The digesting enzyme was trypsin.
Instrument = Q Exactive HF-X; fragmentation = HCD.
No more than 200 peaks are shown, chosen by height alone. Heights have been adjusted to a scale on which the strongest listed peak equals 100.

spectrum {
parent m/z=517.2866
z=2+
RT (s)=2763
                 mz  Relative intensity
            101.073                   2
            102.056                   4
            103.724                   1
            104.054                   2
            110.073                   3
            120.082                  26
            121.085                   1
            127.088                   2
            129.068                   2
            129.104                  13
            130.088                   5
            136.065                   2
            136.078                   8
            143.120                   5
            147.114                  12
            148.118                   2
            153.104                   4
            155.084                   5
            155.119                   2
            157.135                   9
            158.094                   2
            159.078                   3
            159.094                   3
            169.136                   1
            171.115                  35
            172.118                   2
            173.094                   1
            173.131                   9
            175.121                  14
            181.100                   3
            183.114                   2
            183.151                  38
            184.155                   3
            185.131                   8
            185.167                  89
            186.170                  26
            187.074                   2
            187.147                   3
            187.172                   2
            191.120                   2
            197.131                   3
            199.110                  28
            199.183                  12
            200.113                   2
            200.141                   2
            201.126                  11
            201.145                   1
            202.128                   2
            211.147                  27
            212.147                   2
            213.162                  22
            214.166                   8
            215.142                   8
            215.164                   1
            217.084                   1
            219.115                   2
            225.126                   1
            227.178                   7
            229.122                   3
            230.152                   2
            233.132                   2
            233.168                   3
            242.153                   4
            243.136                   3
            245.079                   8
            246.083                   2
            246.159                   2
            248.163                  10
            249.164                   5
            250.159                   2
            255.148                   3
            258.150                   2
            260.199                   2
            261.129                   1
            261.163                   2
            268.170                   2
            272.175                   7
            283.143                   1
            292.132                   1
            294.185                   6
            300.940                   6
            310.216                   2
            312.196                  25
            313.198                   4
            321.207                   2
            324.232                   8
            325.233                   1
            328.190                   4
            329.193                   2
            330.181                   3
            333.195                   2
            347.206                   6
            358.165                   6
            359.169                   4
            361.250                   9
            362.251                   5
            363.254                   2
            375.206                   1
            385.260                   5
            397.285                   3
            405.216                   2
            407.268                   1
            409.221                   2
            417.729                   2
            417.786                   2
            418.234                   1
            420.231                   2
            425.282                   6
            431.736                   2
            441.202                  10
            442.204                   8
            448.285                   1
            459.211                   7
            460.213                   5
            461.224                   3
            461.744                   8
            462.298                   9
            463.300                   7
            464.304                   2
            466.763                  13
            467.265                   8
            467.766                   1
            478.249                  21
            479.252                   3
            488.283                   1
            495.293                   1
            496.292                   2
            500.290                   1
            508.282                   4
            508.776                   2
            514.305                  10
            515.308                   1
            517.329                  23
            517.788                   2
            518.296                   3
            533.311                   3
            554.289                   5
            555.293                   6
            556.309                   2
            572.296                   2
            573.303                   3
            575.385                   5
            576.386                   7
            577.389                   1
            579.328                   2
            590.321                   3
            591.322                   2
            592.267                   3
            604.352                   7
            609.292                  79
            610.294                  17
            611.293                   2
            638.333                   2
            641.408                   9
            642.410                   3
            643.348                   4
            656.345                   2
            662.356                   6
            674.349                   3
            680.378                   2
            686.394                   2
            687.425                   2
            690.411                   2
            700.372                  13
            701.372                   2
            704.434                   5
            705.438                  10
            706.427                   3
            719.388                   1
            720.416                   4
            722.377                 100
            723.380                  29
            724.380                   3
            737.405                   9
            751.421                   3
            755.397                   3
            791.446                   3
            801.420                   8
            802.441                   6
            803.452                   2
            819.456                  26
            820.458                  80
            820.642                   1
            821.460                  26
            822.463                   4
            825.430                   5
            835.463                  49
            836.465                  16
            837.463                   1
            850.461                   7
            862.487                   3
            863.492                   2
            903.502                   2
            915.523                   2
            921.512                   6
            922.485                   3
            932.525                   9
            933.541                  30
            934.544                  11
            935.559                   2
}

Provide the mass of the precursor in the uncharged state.
1032.559 Da, from (m/z − 1.00728) × 2.

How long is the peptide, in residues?
9 residues long.

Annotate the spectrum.
175.121 = y1, 246.159 = y2, 347.206 = y3, 478.249 = y4, 609.292 = y5, 722.377 = y6, 835.463 = y7, 932.525 = y8, 466.763 = y8++, 199.110 = b2, 312.196 = b3, 425.282 = b4, 158.094 = y1-NH3, 330.181 = y3-NH3, 461.224 = y4-NH3, 592.267 = y5-NH3, 181.100 = b2-H2O, 294.185 = b3-H2O, 407.268 = b4-H2O, 171.115 = a2, 397.285 = a4, 508.282 = p-H2O++, 508.776 = p-NH3++, 324.232 = int. PII, 104.054 = immonium M, 172.118 = a2 iso1, 200.113 = b2 iso1, 313.198 = b3 iso1, 325.233 = int. PII iso1, 467.265 = y8++ iso1, 467.766 = y8++ iso2, 479.252 = y4 iso1, 610.294 = y5 iso1, 611.293 = y5 iso2, 723.380 = y6 iso1, 724.380 = y6 iso2, 836.465 = y7 iso1, 837.463 = y7 iso2

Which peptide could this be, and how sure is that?
- TPIIMMTAR [near certain, 99%]
Likely interfering peptide: VLDELTLTK (2+, m/z 516.31): 147.114 = y1, 213.162 = b2, 248.163 = y2, 328.190 = b3, 361.250 = y3, 462.298 = y4, 575.385 = y5, 819.456 = y7